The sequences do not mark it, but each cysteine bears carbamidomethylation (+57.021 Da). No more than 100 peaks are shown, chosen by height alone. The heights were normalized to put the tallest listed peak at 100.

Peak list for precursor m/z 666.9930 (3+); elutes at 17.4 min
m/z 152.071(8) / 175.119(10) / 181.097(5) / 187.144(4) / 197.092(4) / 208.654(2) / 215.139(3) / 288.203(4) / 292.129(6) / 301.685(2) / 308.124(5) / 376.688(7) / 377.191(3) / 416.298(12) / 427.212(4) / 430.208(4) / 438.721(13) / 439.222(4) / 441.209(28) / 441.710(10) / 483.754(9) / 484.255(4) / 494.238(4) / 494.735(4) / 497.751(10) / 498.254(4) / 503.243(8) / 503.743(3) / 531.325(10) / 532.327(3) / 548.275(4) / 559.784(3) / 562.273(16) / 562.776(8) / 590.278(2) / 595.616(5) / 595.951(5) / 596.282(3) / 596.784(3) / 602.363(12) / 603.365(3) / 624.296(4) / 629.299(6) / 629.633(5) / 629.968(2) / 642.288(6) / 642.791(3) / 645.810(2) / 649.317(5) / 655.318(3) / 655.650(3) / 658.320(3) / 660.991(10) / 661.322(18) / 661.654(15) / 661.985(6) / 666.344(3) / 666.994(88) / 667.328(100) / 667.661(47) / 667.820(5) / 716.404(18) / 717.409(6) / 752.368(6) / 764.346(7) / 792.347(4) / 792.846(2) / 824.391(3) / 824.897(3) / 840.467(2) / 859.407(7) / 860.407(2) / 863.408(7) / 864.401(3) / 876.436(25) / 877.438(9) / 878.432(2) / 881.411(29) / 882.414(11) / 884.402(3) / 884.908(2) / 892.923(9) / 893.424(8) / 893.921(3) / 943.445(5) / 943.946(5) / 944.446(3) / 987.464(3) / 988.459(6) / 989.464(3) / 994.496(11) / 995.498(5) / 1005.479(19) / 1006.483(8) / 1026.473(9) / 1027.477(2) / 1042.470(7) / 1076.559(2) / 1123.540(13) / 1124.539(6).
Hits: {"LTHREDEIECNADKIR": "99%"}
PTMs: only the fixed ones | Theoretical neutral mass: 1997.9589 Da | Mass error: -0.9 ppm | Explained intensity: 87% | Bond coverage: 13 of 15 | Taxon: Photorhabdus laumondii | Observed mass: 1997.957 Da | Residues the ladder does not order: R4-D6
Identified fragments:
y1: 175.12
a2: 187.14
y3²⁺: 208.65
b2: 215.14
y2: 288.20
y5²⁺: 301.69
b6²⁺: 376.69
b6²⁺ iso1: 377.19
y3: 416.30
y7-NH3²⁺: 430.21
y7²⁺: 438.72
y7²⁺ iso1: 439.22
b7²⁺: 441.21
b7²⁺ iso1: 441.71
y8-H2O²⁺: 494.24
y8-H2O²⁺ iso1: 494.74
b8²⁺: 497.75
b8²⁺ iso1: 498.25
y8²⁺: 503.24
y8²⁺ iso1: 503.74
y4: 531.33
y4 iso1: 532.33
y9²⁺: 559.78
b9²⁺: 562.27
b9²⁺ iso1: 562.78
y14³⁺: 595.62
y14³⁺ iso1: 595.95
y14³⁺ iso2: 596.28
y5: 602.36
y5 iso1: 603.37
y15³⁺: 629.30
y15³⁺ iso1: 629.63
y15³⁺ iso2: 629.97
b10²⁺: 642.29
b10²⁺ iso1: 642.79
precursor-H2O³⁺: 660.99
precursor-NH3³⁺: 661.32
precursor-NH3³⁺ iso1: 661.65
precursor-NH3³⁺ iso2: 661.99
precursor³⁺: 666.99
precursor³⁺ iso1: 667.33
precursor³⁺ iso2: 667.66
y6: 716.40
y6 iso1: 717.41
b6: 752.37
b13²⁺: 792.35
b13²⁺ iso1: 792.85
y13²⁺: 824.39
y13²⁺ iso1: 824.90
y7-NH3: 859.41
y7-NH3 iso1: 860.41
b7-H2O: 863.41
b7-H2O iso1: 864.40
y7: 876.44
y7 iso1: 877.44
y7 iso2: 878.43
b7: 881.41
b7 iso1: 882.41
y14-NH3²⁺: 884.40
y14-NH3²⁺ iso1: 884.91
y14²⁺: 892.92
y14²⁺ iso1: 893.42
y14²⁺ iso2: 893.92
y15²⁺: 943.45
y15²⁺ iso1: 943.95
y15²⁺ iso2: 944.45
y8-H2O: 987.46
y8-NH3: 988.46
y8-NH3 iso1: 989.46
b8: 994.50
b8 iso1: 995.50
y8: 1005.48
y8 iso1: 1006.48
b9: 1123.54
b9 iso1: 1124.54

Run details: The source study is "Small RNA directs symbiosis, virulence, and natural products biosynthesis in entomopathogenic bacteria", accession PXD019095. Biological source: Photorhabdus laumondii. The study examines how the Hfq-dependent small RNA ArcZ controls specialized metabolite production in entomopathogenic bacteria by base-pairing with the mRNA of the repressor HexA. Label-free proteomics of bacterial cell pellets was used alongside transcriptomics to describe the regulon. Proteolysis was carried out with trypsin. The data come from Q Exactive.